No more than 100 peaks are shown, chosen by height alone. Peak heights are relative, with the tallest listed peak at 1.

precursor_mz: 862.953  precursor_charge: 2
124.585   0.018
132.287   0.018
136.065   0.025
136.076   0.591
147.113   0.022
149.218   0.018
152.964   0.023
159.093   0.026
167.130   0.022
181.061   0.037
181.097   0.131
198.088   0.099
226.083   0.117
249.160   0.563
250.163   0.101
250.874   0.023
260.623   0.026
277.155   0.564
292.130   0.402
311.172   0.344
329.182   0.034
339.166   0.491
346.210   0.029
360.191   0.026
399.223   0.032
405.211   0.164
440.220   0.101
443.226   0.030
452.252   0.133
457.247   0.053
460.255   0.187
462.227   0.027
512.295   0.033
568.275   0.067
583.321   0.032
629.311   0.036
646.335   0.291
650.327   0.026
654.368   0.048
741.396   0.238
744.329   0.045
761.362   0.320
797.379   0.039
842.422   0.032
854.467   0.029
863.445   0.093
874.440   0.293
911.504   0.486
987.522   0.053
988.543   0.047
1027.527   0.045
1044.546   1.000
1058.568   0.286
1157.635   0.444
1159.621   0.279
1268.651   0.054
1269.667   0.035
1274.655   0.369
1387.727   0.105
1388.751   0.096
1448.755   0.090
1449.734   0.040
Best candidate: YLYQIGLIDWNQAK [near certain]
Modified residues: none; Chemical formula: C82H121N19O22; Cleavages seen: 11 of 13; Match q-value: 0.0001; Species: Trichoplusia ni
Fragment assignments:
136.08  Imm-Y
147.11  y1
159.09  Imm-W
249.16  a2
250.16  a2+i
277.16  b2
292.13  int YQ
329.18  y3-17
346.21  y3
399.22  int GLID
405.21  int LYQ
440.22  b3
443.23  y4-17
460.26  y4
568.28  b4
629.31  y5-17
646.34  y5
744.33  y6-17
761.36  y6
874.44  y7
987.52  y8
1027.53  y9-17
1044.55  y9
1157.64  y10
1268.65  y11-17
1448.76  y12

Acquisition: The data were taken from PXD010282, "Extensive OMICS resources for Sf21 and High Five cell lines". Organisms in this study: Spodoptera frugiperda and Trichoplusia ni. Experimental condition: strain: High Five; material: cells; extract: tryptic peptides, high pH reversed-phase prefractionated; method: MaxQuant Andromeda peak list, HCD FTMS. Digestion protease: trypsin. Charge deconvolution was applied to those fragments whose charge was readable.